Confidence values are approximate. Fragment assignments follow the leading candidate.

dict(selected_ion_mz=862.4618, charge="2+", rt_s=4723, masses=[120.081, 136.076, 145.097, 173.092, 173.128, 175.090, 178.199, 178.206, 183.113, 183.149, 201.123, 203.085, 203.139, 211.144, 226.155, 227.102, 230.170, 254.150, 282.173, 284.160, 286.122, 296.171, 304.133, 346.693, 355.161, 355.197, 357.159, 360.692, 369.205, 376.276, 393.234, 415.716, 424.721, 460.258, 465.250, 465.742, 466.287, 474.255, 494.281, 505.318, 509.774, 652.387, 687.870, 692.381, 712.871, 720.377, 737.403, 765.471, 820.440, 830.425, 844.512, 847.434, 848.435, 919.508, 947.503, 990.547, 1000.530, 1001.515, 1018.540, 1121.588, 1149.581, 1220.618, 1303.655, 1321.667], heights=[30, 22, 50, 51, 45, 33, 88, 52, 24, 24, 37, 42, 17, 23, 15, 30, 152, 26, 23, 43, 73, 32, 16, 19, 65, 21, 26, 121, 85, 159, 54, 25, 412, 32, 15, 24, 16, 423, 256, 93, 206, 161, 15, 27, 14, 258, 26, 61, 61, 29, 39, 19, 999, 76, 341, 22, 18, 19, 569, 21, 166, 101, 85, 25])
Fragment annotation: {"y2 +AL": 203.139, "b1 +[TMT6plex]-Y": 393.234, "b2 +T": 494.281, "b4 +PE": 720.377, "b5 +Q": 848.435, "b6 +V": 947.503, "b7 +A": 1018.540, "b8 +M": 1149.581, "b9 +A": 1220.618, "b10 +T": 1321.667, "b5-H2O": 830.425, "b7-H2O": 1000.530, "b7-NH3": 1001.515, "b10-H2O": 1303.655, "a2": 466.287, "a4": 692.381, "a5": 820.440, "a6": 919.508, "a7": 990.547, "a8": 1121.588, "internal AT-CO": 145.097, "internal AT": 173.092, "internal TV-CO": 173.128, "internal AM-CO": 175.090, "internal TV-H2O": 183.113, "internal TV": 201.123, "internal AM": 203.085, "internal PE": 227.102, "internal MAT-H2O": 286.122, "internal MAT": 304.133, "internal PEQ": 355.161, "Imm-Y": 136.076, "intact tag": 230.170}
Ranked matches: {"[TMT6plex]-YTPEQVAMATVTAL": "99%"}
Elemental formula: C74[13C]4H127N16[15N]O24S | Precursor mass error: +1.5 ppm | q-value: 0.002 | Neutral mass: 1722.909 Da

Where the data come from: Biological source: Mus musculus. Sample conditions: run type: fraction series; material: liver; genotype: Hlcs floxed; time: 24 h fasted; tmt mix: eGFP-injected control and iCre-injected Hlcs liver knockout; fraction: 3. Proteins were cut into peptides with trypsin. Precursors were fragmented using HCD; instrument: Orbitrap Fusion Lumos.